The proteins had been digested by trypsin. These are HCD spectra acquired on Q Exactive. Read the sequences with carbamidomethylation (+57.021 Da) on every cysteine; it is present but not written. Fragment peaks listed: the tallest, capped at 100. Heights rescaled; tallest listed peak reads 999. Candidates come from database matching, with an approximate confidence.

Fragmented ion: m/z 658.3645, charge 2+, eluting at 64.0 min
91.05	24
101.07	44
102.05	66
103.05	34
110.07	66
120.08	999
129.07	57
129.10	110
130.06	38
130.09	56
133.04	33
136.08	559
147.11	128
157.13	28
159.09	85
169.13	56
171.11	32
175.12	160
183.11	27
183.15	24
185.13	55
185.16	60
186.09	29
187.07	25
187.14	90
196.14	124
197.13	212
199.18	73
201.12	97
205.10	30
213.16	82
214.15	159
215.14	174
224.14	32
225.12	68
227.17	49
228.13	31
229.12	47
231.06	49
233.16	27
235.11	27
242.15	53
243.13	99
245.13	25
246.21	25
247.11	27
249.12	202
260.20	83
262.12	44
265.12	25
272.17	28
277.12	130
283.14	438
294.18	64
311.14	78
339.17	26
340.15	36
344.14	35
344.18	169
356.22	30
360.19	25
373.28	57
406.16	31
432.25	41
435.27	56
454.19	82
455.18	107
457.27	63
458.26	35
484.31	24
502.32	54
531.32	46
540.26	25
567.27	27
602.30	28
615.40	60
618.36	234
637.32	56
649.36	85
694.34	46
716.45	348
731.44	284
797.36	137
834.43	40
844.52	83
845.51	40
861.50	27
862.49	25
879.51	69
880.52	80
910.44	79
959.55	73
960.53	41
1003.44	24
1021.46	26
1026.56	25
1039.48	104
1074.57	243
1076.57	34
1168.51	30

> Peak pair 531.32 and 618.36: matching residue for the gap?
The two peaks differ by 87.04; this matches serine (S), residue mass 87.03.

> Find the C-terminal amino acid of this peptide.
That is arginine (R).

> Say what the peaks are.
{"101.07": "a1", "175.12": "y1", "214.15": "a2", "224.14": "b2-H2O", "225.12": "b2-NH3", "242.15": "b2", "339.17": "b3-H2O", "340.15": "b3-NH3", "344.14": "internal IDD", "432.25": "y4", "454.19": "b4-H2O", "455.18": "b4-NH3", "531.32": "y5", "567.27": "b5-H2O", "618.36": "y6", "649.36": "p-H2O++", "731.44": "y7", "844.52": "y8", "959.55": "y9", "1074.57": "y10"}

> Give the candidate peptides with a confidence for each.
1. QIDDILSVASVR - 99%

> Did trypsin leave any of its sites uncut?
The peptide contains none.

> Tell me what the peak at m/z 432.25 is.
m/z: 432.25 | Ion: y4 | Description: the last 4 residues (ASVR), charge 1+

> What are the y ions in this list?
y1, y4, y5, y6, y7, y8, y9 and y10.